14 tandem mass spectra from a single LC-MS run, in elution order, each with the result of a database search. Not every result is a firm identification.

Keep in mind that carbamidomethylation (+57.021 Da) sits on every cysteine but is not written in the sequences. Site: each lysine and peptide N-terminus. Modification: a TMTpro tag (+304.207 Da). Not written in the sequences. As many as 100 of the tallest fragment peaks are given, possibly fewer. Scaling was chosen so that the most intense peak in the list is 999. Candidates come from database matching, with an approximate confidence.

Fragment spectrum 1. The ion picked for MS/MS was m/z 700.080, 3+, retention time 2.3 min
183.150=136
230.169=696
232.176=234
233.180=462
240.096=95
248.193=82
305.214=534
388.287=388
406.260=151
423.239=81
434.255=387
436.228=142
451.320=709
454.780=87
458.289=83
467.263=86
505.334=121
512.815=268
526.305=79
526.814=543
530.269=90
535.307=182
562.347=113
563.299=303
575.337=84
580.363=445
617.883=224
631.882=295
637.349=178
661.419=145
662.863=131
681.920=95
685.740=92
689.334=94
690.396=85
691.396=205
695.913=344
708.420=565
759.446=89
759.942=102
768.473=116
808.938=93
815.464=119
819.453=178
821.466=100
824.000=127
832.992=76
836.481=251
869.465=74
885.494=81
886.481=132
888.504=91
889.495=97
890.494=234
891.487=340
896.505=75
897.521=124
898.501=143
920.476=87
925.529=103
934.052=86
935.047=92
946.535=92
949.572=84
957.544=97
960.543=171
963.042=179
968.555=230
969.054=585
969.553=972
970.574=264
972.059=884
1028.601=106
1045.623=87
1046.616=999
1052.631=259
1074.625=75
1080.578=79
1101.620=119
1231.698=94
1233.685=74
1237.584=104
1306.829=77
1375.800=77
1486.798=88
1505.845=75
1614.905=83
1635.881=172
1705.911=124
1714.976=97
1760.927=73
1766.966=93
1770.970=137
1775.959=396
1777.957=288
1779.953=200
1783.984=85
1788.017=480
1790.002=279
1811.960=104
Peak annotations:
305.214: tag ion
406.260: a(1)
434.255: b(1)
451.320: y(1)
467.263: int PLQQ
526.814: b(4)²⁺
535.307: a(2)
562.347: y(2)-H2O
563.299: b(2)
575.337: b(5)²⁺
580.363: y(2)
631.882: b(6)²⁺
691.396: y(3)-NH3
695.913: b(7)²⁺
708.420: y(3)
759.942: b(8)²⁺
768.473: y(8)²⁺
815.464: b(9)-H2O²⁺
819.453: y(4)-NH3
832.992: y(9)²⁺
836.481: y(4)
949.572: y(5)
1028.601: y(6)-H2O
1046.616: y(6)
1052.631: b(4)
Matches:
#1 EEGKPLQQEK	99%
Chemical formula: C74[13C]21H159N17[15N]6O28; Intensity explained: 35%; Backbone bonds with an ion: 8 of 9

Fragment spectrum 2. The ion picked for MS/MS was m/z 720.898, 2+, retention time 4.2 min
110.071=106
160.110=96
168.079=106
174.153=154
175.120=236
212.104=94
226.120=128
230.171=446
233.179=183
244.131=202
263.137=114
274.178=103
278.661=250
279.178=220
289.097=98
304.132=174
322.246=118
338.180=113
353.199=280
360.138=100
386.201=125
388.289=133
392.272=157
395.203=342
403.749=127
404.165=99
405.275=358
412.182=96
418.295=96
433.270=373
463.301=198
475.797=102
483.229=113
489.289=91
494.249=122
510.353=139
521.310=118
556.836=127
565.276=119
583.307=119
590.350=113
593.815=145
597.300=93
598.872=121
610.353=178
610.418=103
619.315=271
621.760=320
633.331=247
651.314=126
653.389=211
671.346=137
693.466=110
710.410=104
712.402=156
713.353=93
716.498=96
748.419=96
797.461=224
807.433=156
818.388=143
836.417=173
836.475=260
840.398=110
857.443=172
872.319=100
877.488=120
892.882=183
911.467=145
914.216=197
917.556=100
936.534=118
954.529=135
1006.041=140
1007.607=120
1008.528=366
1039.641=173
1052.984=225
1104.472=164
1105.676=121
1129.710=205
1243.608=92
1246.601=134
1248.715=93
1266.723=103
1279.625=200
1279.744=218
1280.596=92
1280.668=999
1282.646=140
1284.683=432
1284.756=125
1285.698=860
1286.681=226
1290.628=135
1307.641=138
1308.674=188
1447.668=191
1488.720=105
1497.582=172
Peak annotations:
175.120: y(1)
338.180: y(2)
395.203: y(3)
405.275: a(1)
433.270: b(1)
619.315: y(5)-NH3
911.467: y(7)
1008.528: y(8)
Matches:
#1 QPQFIQGYR	90%
Chemical formula: C60[13C]7H102N16[15N]2O17; Intensity explained: 12%; Backbone bonds with an ion: 5 of 8

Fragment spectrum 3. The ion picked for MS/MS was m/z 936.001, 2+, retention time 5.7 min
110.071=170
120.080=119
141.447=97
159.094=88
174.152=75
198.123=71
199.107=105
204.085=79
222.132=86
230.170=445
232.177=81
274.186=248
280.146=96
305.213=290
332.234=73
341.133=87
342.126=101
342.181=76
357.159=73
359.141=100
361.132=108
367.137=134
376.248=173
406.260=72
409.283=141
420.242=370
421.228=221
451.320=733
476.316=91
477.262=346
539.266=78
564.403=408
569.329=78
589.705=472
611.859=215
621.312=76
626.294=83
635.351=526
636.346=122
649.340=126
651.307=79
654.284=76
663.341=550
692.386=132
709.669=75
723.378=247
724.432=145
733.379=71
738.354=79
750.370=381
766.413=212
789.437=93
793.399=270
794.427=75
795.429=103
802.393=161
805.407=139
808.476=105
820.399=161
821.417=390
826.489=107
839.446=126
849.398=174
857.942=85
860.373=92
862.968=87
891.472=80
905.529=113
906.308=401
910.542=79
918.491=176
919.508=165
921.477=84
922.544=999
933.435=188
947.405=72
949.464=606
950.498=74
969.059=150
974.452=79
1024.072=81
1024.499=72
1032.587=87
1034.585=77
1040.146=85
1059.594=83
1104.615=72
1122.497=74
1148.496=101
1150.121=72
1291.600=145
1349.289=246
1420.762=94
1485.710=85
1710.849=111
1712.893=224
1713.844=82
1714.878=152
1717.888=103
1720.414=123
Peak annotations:
159.094: Imm-W
305.213: tag ion
420.242: b(1)
451.320: y(1)
477.262: b(2)
564.403: y(2)
635.351: a(3)
663.341: b(3)
724.432: y(3)
750.370: b(4)
821.417: b(5)
921.477: a(6)
922.544: y(5)
949.464: b(6)
1032.587: y(6)-H2O
1104.615: y(7)-NH3
Matches:
#1 DGWSAQPTCIK	99%
Chemical formula: C70[13C]14H133N17[15N]4O24S; Intensity explained: 36%; Backbone bonds with an ion: 9 of 10

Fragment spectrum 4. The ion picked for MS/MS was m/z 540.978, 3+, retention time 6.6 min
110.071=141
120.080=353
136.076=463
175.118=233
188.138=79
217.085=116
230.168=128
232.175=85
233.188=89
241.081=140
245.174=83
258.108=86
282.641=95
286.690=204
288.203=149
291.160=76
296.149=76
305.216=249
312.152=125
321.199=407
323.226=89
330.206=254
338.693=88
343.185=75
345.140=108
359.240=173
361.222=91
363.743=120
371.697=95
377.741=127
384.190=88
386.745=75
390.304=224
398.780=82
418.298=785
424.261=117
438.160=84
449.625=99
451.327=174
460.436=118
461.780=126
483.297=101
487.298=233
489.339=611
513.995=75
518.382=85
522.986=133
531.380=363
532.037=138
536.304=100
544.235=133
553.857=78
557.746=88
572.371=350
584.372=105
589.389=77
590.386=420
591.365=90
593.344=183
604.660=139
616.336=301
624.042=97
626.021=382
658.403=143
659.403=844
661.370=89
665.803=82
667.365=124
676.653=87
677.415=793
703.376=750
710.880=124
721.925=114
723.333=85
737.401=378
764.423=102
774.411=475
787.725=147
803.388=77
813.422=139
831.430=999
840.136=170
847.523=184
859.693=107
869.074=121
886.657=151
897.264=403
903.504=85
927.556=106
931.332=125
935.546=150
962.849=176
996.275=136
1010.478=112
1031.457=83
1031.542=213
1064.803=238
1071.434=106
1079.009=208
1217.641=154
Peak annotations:
175.118: y(1)
258.108: int EQ
288.203: y(2)
305.216: tag ion
343.185: y(6)-H2O²⁺
345.140: int SEQ
359.240: y(3)
390.304: a(1)
418.298: b(1)
487.298: y(4)
489.339: b(2)
572.371: b(3)-H2O
590.386: b(3)
616.336: y(5)
659.403: b(4)-H2O
677.415: b(4)
703.376: y(6)
774.411: y(7)
813.422: y(8)-H2O
831.430: y(8)
847.523: b(6)
1031.542: y(10)
Matches:
#1 LATSLGASEQALR	99%
Chemical formula: C63[13C]7H122N18[15N]2O23; Intensity explained: 43%; Backbone bonds with an ion: 12 of 12

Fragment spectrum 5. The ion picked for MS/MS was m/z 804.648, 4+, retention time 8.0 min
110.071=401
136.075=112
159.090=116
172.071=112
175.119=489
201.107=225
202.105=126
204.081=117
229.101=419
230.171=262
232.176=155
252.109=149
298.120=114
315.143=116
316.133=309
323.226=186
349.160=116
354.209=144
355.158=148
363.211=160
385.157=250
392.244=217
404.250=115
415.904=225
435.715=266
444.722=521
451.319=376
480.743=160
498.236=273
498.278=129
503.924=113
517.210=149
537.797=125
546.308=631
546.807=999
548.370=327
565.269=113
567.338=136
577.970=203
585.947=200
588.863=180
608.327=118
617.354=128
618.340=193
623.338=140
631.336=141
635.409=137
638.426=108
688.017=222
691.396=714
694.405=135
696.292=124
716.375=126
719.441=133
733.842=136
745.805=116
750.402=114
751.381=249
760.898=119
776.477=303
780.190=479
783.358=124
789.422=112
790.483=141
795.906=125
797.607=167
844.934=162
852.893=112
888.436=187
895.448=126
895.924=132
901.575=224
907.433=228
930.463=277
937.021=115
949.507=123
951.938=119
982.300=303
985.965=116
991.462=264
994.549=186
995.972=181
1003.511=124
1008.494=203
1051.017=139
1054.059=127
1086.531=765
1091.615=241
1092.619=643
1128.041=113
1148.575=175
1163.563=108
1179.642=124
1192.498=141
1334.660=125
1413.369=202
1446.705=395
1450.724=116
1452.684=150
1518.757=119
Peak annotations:
110.071: Imm-H
136.075: Imm-Y
159.090: Imm-W
175.119: y(1)
392.244: b(1)
435.715: y(7)-H2O²⁺
444.722: y(7)²⁺
618.340: b(3)
751.381: y(6)
888.436: y(7)
907.433: b(6)
1086.531: y(9)
1148.575: b(8)
1334.660: b(9)
Matches:
#1 SPESDSIQWFHNGNLIPTHTQPSYR	90%
Chemical formula: C137[13C]7H212N38[15N]2O44; Intensity explained: 19%; Backbone bonds with an ion: 9 of 24

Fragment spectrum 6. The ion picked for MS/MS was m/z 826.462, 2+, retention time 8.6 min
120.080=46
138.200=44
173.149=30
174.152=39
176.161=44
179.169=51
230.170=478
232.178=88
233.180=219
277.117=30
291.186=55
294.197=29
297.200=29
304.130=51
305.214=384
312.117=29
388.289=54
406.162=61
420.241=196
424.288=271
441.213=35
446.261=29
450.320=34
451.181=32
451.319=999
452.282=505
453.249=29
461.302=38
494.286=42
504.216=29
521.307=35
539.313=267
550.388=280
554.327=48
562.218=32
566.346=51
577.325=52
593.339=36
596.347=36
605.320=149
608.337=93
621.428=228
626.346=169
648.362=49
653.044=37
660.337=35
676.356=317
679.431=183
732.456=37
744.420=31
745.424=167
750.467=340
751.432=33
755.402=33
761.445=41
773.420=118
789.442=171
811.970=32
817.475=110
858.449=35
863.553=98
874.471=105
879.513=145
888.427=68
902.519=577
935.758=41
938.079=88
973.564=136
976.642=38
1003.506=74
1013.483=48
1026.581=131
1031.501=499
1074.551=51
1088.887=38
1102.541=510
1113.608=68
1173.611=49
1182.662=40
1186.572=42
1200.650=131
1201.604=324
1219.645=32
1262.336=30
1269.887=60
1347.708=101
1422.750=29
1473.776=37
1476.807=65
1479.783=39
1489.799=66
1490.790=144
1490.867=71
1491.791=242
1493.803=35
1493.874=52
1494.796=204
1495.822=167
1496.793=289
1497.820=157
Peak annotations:
120.080: Imm-F
277.117: int FE
305.214: tag ion
406.162: int FEE
424.288: a(1)
451.181: int SSFE
451.319: y(1)
452.282: b(1)
521.307: b(2)-H2O
539.313: b(2)
550.388: y(2)
608.337: b(3)-H2O
621.428: y(3)
626.346: b(3)
732.456: y(4)-H2O
745.424: a(4)
750.467: y(4)
755.402: b(4)-H2O
773.420: b(4)
879.513: y(5)
1003.506: a(6)
1013.483: b(6)-H2O
1026.581: y(6)
1031.501: b(6)
1102.541: b(7)
1113.608: y(7)
1173.611: a(8)
1200.650: y(8)
1201.604: b(8)
Matches:
#1 FSSFEEAVK	99%
Chemical formula: C64[13C]14H120N12[15N]4O22; Intensity explained: 49%; Backbone bonds with an ion: 8 of 8

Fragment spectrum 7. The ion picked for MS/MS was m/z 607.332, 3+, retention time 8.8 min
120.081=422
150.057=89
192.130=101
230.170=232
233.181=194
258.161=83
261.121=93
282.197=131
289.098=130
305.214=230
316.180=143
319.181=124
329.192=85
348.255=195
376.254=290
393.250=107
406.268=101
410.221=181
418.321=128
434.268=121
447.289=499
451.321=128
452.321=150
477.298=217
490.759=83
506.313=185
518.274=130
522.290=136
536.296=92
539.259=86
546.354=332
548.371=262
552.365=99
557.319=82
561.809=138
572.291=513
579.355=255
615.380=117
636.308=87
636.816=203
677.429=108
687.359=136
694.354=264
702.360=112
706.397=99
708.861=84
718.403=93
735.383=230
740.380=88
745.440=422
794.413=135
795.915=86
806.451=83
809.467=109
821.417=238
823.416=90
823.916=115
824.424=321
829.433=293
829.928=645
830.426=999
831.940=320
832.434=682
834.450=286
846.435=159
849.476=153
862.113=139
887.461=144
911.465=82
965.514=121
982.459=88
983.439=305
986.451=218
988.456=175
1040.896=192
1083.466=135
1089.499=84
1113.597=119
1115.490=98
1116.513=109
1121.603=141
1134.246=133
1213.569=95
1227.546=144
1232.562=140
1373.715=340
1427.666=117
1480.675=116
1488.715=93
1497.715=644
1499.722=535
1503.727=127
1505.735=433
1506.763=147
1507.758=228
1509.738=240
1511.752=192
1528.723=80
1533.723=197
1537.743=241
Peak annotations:
348.255: a(1)
376.254: b(1)
447.289: b(2)
451.321: y(1)
548.371: y(2)
677.429: y(3)
687.359: y(9)²⁺
1373.715: y(9)
Matches:
#1 AAEM[+15.9949]EPPPEPK	80%

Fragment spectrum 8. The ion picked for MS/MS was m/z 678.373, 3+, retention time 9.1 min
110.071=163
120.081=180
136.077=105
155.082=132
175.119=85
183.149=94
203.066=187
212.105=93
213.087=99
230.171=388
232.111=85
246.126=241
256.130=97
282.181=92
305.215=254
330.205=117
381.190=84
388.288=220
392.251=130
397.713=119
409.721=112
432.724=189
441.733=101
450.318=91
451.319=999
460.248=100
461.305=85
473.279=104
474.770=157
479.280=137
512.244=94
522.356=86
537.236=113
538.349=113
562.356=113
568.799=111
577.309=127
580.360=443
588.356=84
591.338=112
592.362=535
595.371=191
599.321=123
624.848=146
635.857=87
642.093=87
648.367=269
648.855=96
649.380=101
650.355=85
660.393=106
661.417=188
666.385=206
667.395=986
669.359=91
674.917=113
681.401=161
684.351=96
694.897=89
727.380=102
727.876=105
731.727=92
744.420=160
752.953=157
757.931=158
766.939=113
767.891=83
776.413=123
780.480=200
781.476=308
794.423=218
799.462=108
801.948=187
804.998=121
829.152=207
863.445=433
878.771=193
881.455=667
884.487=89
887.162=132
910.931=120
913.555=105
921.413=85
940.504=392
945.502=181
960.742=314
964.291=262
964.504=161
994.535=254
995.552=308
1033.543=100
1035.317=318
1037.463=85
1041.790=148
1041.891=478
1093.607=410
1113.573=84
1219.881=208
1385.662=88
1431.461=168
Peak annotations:
305.215: tag ion
392.251: b(1)
451.319: y(1)
479.280: b(2)
562.356: y(2)-H2O
580.360: y(2)
592.362: b(3)
649.380: y(3)-H2O
667.395: y(3)
669.359: y(9)-NH3²⁺
776.413: b(5)-H2O
780.480: y(4)
794.423: b(5)
863.445: b(6)-H2O
881.455: b(6)
940.504: y(5)
994.535: b(7)
1093.607: b(8)
Matches:
#1 SSLSDSLVCISEK	99%
Chemical formula: C74[13C]14H151N17[15N]4O30S; Intensity explained: 35%; Backbone bonds with an ion: 11 of 12

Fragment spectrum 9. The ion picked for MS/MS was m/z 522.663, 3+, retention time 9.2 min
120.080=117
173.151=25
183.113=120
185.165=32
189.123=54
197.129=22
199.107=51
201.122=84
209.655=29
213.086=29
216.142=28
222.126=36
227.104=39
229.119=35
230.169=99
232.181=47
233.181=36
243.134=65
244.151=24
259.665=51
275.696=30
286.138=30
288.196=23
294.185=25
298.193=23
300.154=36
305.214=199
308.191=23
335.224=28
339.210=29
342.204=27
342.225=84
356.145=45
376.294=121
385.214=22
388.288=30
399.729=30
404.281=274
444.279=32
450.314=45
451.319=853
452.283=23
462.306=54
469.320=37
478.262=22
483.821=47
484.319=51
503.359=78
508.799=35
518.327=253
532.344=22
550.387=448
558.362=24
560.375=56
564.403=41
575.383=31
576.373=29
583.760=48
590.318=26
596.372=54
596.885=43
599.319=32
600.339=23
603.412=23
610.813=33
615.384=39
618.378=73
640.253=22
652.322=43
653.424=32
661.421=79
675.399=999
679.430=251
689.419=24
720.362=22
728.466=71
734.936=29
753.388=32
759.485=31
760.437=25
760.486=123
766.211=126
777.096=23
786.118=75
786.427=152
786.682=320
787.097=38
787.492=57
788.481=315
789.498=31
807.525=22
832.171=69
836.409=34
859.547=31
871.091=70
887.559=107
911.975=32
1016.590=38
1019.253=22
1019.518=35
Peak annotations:
275.696: y(2)²⁺
305.214: tag ion
342.204: int VLE
451.319: y(1)
550.387: y(2)
661.421: y(3)-H2O
679.430: y(3)
759.485: b(4)
887.559: b(5)
1016.590: b(6)
Matches:
#1 IVLEQEVK	90%
Chemical formula: C59[13C]14H126N12[15N]4O20; Intensity explained: 26%; Backbone bonds with an ion: 4 of 7

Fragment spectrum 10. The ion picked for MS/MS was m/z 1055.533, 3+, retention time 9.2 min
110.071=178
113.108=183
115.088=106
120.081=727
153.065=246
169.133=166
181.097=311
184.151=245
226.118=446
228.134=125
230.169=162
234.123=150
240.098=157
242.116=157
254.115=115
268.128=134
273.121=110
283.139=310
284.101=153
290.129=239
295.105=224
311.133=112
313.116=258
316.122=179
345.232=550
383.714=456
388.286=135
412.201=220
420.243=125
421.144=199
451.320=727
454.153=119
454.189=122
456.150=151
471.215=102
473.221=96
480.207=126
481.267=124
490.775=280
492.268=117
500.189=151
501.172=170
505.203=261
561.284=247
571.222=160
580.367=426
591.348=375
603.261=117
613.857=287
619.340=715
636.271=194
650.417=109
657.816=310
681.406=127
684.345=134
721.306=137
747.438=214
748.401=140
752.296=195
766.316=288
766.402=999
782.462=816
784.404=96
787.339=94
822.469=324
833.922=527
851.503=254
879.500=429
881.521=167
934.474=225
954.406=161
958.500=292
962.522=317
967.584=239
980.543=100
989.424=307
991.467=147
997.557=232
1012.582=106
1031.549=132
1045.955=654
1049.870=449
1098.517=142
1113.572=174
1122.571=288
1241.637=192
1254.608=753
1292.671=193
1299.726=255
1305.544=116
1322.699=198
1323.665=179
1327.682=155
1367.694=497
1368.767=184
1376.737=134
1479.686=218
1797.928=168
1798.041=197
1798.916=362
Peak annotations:
120.081: Imm-F
273.121: int SNA
451.320: y(1)
580.367: y(2)
591.348: a(3)
619.340: b(3)
681.406: y(3)
748.401: b(4)-H2O
766.402: b(4)
782.462: y(4)
879.500: b(5)
881.521: y(5)
962.522: b(6)-H2O
980.543: b(6)
1012.582: y(6)
1049.870: prec-NH3³⁺
1122.571: b(7)-H2O
1254.608: b(8)
1327.682: y(9)
1367.694: b(9)
1797.928: y(14)
Matches:
#1 NAEFLTCNIPTSNASNNMVTTEK	99%
Chemical formula: C121[13C]14H220N32[15N]4O46S2; Intensity explained: 34%; Backbone bonds with an ion: 13 of 22

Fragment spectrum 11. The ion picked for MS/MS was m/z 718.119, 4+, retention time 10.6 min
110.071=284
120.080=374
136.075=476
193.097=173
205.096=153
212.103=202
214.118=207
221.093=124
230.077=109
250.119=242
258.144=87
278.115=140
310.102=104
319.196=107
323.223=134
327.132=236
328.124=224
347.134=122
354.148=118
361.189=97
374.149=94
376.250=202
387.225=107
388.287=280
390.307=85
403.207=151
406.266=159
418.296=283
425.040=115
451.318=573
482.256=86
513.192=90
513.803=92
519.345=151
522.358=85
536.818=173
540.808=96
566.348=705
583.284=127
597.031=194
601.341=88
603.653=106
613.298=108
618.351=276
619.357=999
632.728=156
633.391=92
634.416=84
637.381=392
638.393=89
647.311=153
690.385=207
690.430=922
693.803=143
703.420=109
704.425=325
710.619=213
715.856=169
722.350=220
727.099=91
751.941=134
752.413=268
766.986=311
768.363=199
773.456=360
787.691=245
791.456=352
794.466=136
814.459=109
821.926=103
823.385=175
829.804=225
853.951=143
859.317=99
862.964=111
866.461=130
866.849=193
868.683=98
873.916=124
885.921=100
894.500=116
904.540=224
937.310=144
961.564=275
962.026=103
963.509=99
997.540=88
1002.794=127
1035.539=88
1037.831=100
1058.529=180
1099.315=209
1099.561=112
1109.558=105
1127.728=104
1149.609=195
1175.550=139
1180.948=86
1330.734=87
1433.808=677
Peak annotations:
120.080: Imm-F
136.075: Imm-Y
258.144: int SLG
278.115: int GYG
319.196: y(3)²⁺
327.132: int DPN
361.189: int FVN
390.307: a(1)
418.296: b(1)
451.318: y(1)
482.256: y(6)²⁺
513.192: int PNDAD
519.345: b(2)
566.348: y(2)
583.284: y(8)²⁺
637.381: y(3)
704.425: b(4)
752.413: y(4)
773.456: b(5)-H2O
791.456: b(5)
866.461: y(5)
904.540: b(6)
961.564: b(7)
963.509: y(6)
Matches:
#1 ITGQSLGYGFVNYSDPNDADK	99%
Chemical formula: C115[13C]14H195N27[15N]4O42; Intensity explained: 31%; Backbone bonds with an ion: 13 of 20

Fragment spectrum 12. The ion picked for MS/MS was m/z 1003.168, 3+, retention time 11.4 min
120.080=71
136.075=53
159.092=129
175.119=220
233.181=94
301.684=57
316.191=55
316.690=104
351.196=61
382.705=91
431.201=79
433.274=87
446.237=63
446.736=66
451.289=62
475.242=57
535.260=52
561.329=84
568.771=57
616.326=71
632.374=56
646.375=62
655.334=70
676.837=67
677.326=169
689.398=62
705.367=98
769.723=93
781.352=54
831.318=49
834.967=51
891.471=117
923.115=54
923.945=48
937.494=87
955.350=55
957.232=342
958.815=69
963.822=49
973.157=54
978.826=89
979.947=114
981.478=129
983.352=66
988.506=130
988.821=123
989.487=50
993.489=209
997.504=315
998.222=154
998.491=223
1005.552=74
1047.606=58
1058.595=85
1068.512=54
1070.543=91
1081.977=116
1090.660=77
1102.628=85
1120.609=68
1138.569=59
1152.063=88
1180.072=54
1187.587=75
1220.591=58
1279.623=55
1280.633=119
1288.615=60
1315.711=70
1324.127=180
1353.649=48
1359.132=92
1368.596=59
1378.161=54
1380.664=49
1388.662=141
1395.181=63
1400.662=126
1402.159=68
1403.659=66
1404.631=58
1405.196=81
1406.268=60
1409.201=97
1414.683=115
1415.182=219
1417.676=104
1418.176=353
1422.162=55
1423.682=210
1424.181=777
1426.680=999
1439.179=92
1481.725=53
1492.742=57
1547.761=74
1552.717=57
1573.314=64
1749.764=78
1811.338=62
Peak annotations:
120.080: Imm-F
159.092: Imm-W
175.119: y(1)
431.201: y(3)-NH3
433.274: b(2)
535.260: y(4)
561.329: b(3)
616.326: y(5)-H2O
632.374: b(4)
677.326: y(11)²⁺
705.367: y(6)
891.471: b(6)
981.478: y(8)
997.504: prec-NH3³⁺
1068.512: y(9)
1152.063: b(18)²⁺
1180.072: y(20)-NH3²⁺
1187.587: b(19)²⁺
1280.633: b(21)²⁺
1353.649: y(11)
1552.717: y(13)-NH3
Matches:
#1 GAQACVLVFSTTDRESFEAVSSWR	99%
Chemical formula: C125[13C]7H204N34[15N]2O42S; Intensity explained: 20%; Backbone bonds with an ion: 12 of 23

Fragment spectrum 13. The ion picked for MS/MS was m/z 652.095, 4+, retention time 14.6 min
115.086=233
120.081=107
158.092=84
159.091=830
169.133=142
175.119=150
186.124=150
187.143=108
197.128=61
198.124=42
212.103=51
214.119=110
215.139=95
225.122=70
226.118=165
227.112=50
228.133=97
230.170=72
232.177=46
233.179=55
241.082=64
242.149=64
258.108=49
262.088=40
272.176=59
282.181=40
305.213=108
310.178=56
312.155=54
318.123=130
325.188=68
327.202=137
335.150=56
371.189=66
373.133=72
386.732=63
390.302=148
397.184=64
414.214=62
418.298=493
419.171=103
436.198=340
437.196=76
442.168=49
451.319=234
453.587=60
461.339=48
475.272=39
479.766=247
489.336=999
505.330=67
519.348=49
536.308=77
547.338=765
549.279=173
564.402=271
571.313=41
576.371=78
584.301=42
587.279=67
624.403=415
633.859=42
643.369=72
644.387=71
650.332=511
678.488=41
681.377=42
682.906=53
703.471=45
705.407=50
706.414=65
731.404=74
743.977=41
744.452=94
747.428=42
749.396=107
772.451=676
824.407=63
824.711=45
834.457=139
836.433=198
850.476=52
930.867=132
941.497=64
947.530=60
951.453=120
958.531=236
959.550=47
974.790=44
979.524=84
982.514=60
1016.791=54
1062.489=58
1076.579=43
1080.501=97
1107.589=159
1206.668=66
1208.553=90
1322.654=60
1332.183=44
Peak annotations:
158.092: y(1)-NH3
159.091: Imm-W
175.119: y(1)
186.124: int NV-CO
187.143: int TL-CO
197.128: int TL-H2O
198.124: int PQ-CO
214.119: int NV
215.139: int TL
226.118: int PQ
228.133: int IN
242.149: int LQ
258.108: int QE
305.213: tag ion
318.123: y(2)-NH3
327.202: int INV
335.150: y(2)
371.189: int LQE
373.133: int QED
390.302: a(1)
414.214: int WIN
418.298: b(1)
419.171: y(3)-NH3
436.198: y(3)
519.348: a(2)
547.338: b(2)
549.279: y(4)
644.387: b(3)
650.332: y(5)
744.452: a(4)
749.396: y(6)
772.451: b(4)
824.407: y(14)²⁺
836.433: y(7)
941.497: b(5)-NH3
951.453: y(8)
958.531: b(5)
1062.489: y(9)-H2O
1080.501: y(9)
1208.553: y(10)
Matches:
#1 LEPQWINVLQEDSVTLTCR	99%
Chemical formula: C108[13C]7H186N28[15N]2O36S; Intensity explained: 55%; Backbone bonds with an ion: 15 of 18

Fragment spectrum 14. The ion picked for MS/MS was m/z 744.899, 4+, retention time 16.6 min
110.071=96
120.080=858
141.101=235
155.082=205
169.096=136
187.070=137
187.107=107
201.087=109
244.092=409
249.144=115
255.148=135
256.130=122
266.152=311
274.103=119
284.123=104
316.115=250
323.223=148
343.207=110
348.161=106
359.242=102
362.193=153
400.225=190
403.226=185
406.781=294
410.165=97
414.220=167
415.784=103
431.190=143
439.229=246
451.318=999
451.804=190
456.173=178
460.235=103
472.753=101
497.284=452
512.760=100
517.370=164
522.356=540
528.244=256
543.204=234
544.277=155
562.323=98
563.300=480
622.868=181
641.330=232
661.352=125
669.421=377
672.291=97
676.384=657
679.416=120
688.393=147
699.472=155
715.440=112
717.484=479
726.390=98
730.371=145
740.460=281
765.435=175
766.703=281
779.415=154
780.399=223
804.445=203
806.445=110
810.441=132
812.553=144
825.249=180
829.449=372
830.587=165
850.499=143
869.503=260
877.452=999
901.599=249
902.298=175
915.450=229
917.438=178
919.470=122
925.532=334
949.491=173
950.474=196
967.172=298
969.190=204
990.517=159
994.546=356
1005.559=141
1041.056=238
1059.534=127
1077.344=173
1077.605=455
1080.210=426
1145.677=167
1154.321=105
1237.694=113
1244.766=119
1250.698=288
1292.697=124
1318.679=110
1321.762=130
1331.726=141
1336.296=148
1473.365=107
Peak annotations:
249.144: y(5)²⁺
255.148: y(2)-NH3
343.207: y(3)
362.193: y(7)²⁺
400.225: y(4)
439.229: y(9)²⁺
497.284: y(5)
517.370: b(2)
699.472: b(4)-H2O
717.484: b(4)
780.399: y(8)
812.553: b(5)-H2O
877.452: y(9)
901.599: b(6)
1145.677: b(8)
Matches:
#1 VLLSLAEDVLTVSPADGDPGPEPGAPR	90%
Chemical formula: C125[13C]7H215N31[15N]2O44; Intensity explained: 18%; Backbone bonds with an ion: 10 of 26

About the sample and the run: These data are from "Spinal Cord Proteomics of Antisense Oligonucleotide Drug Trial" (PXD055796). Organism(s): Homo sapiens. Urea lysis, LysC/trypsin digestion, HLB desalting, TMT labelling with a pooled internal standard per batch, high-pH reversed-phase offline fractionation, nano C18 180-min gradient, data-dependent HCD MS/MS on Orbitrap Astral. Sample details: run type: fraction series; material: spinal cord tissue; extract: high-pH reversed-phase peptide fraction; fraction: 87. Digestion protease: trypsin. Acquisition: HCD on Orbitrap Astral.